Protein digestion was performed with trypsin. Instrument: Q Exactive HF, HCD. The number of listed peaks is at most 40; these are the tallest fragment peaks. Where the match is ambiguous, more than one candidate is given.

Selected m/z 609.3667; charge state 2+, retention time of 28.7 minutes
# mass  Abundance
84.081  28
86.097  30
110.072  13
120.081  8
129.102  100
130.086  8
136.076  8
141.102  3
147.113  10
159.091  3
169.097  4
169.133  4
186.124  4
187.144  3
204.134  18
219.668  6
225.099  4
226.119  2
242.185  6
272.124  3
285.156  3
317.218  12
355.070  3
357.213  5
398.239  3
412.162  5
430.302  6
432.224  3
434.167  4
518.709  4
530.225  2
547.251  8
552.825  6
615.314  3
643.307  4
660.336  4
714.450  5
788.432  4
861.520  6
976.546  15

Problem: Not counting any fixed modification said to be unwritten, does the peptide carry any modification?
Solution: No, nothing to report.

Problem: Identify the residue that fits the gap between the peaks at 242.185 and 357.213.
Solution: Difference 115.028, in line with aspartate (D) (residue mass 115.027).

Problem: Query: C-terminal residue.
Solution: It is lysine (K).

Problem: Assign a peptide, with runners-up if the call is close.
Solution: LKDFGNLLLGK
Probability correct: 99%

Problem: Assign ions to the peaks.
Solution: 147.113 y(1) | 204.134 y(2) | 317.218 y(3) | 430.302 y(4) | 714.450 y(7) | 861.520 y(8) | 976.546 y(9) | 552.825 y(10)++ | 242.185 b(2) | 357.213 b(3) | 788.432 b(7) | 129.102 y(1)-H2O | 130.086 y(1)-NH3 | 186.124 y(2)-H2O | 285.156 int GNL | 398.239 int GNLL | 432.224 int FGNL | 434.167 int DFGN | 84.081 Imm-K-NH3 | 86.097 Imm-L/I | 120.081 Imm-F

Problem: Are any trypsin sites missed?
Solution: Cleavage was missed after K2, for a total of 1.

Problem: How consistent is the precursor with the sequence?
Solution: Theoretical m/z 609.3663; mass error +0.7 ppm.

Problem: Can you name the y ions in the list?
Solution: y1, y2, y3, y4, y7, y8, y9 and y10.

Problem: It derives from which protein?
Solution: Tetratricopeptide repeat protein, putative (PF3D7_1241900, Q8I510), residues 638 to 648.